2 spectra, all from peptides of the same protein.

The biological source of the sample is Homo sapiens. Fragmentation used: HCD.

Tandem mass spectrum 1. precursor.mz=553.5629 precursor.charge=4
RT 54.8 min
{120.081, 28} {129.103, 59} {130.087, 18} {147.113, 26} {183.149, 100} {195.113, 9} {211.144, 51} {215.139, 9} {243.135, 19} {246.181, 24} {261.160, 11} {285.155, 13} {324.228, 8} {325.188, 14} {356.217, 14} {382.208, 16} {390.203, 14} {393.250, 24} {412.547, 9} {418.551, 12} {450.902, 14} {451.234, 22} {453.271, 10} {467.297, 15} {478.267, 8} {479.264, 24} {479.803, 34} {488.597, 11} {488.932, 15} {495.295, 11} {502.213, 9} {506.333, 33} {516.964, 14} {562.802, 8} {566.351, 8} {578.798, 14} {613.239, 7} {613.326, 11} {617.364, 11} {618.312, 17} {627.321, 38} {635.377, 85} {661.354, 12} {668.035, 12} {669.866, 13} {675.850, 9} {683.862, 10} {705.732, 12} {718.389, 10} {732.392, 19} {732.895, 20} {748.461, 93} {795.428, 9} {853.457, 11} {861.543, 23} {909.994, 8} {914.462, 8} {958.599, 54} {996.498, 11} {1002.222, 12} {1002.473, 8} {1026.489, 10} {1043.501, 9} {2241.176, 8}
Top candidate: PLNGLKEEDKEPLIELFVK
Confidence in the match: secure
Other possibilities: -
Fragment matches:
{120.081, 28} [imm(F)] {129.103, 59} [y1-H2O] {130.087, 18} [y1-NH3] {147.113, 26} [y1] {183.149, 100} [a2] {195.113, 9} [unassigned] {211.144, 51} [b2] {215.139, 9} [int IE-CO] {243.135, 19} [int IE] {246.181, 24} [y2] {261.160, 11} [int LF] {285.155, 13} [int LNG] {324.228, 8} [int PLI] {325.188, 14} [b3] {356.217, 14} [int LIE] {382.208, 16} [b4] {390.203, 14} [int ELF] {393.250, 24} [y3] {412.547, 9} [unassigned] {418.551, 12} [b11³⁺] {450.902, 14} [b12³⁺] {451.234, 22} [b12³⁺ M+1] {453.271, 10} [int EPLI] {467.297, 15} [a5] {478.267, 8} [b5-NH3] {479.264, 24} [unassigned] {479.803, 34} [y8²⁺] {488.597, 11} [b13³⁺] {488.932, 15} [b13³⁺ M+1] {495.295, 11} [b5] {502.213, 9} [int KEED] {506.333, 33} [y4] {516.964, 14} [unassigned] {562.802, 8} [b10²⁺] {566.351, 8} [int PLIEL] {578.798, 14} [unassigned] {613.239, 7} [unassigned] {613.326, 11} [unassigned] {617.364, 11} [y5-H2O] {618.312, 17} [b11-H2O²⁺] {627.321, 38} [b11²⁺] {635.377, 85} [y5] {661.354, 12} [unassigned] {668.035, 12} [unassigned] {669.866, 13} [unassigned] {675.850, 9} [b12²⁺] {683.862, 10} [unassigned] {705.732, 12} [unassigned] {718.389, 10} [unassigned] {732.392, 19} [b13²⁺] {732.895, 20} [b13²⁺ M+1] {748.461, 93} [y6] {795.428, 9} [unassigned] {853.457, 11} [b15²⁺] {861.543, 23} [y7] {909.994, 8} [b16²⁺] {914.462, 8} [unassigned] {958.599, 54} [y8] {996.498, 11} [b9] {1002.222, 12} [unassigned] {1002.473, 8} [unassigned] {1026.489, 10} [unassigned] {1043.501, 9} [unassigned] {2241.176, 8} [unassigned]

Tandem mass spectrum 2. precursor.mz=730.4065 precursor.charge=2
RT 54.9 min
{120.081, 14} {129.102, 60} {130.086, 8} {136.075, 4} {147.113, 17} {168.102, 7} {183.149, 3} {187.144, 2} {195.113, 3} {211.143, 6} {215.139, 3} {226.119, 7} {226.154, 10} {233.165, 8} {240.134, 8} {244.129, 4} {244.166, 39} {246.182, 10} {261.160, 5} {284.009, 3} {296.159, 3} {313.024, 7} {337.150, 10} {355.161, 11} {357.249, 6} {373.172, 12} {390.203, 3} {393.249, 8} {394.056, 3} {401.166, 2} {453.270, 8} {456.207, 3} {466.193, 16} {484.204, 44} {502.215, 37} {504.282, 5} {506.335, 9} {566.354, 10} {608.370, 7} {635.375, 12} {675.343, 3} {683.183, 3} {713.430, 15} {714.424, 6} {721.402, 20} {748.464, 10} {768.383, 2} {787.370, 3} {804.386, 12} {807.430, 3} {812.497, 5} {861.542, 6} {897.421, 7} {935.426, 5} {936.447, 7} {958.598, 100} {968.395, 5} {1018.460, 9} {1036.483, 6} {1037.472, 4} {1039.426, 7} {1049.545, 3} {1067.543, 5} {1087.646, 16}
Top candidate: EDKEPLIELFVK
Confidence in the match: secure
Other possibilities: -
Fragment matches:
{120.081, 14} [imm(F)] {129.102, 60} [y1-H2O] {130.086, 8} [y1-NH3] {136.075, 4} [unassigned] {147.113, 17} [y1] {168.102, 7} [unassigned] {183.149, 3} [int PL-CO] {187.144, 2} [unassigned] {195.113, 3} [unassigned] {211.143, 6} [int PL] {215.139, 3} [unassigned] {226.119, 7} [unassigned] {226.154, 10} [unassigned] {233.165, 8} [int LF-CO] {240.134, 8} [unassigned] {244.129, 4} [int DK] {244.166, 39} [unassigned] {246.182, 10} [y2] {261.160, 5} [int LF] {284.009, 3} [unassigned] {296.159, 3} [unassigned] {313.024, 7} [unassigned] {337.150, 10} [unassigned] {355.161, 11} [b3-H2O] {357.249, 6} [unassigned] {373.172, 12} [b3] {390.203, 3} [int ELF] {393.249, 8} [y3] {394.056, 3} [unassigned] {401.166, 2} [unassigned] {453.270, 8} [int EPLI] {456.207, 3} [unassigned] {466.193, 16} [unassigned] {484.204, 44} [b4-H2O] {502.215, 37} [b4] {504.282, 5} [unassigned] {506.335, 9} [y4] {566.354, 10} [int PLIEL] {608.370, 7} [y10²⁺] {635.375, 12} [y5] {675.343, 3} [unassigned] {683.183, 3} [unassigned] {713.430, 15} [unassigned] {714.424, 6} [unassigned] {721.402, 20} [parent-H2O²⁺] {748.464, 10} [y6] {768.383, 2} [unassigned] {787.370, 3} [unassigned] {804.386, 12} [unassigned] {807.430, 3} [b7-H2O] {812.497, 5} [unassigned] {861.542, 6} [y7] {897.421, 7} [unassigned] {935.426, 5} [unassigned] {936.447, 7} [unassigned] {958.598, 100} [y8] {968.395, 5} [unassigned] {1018.460, 9} [unassigned] {1036.483, 6} [unassigned] {1037.472, 4} [unassigned] {1039.426, 7} [unassigned] {1049.545, 3} [b9-H2O] {1067.543, 5} [unassigned] {1087.646, 16} [y9]

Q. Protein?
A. Chloride intracellular channel protein 4 (CLIC4, Q9Y696).

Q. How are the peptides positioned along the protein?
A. PLNGLKEEDKEPLIELFVK (6-24), EDKEPLIELFVK (13-24).

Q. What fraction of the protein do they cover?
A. Covered: 19 of 253 residues = 8%.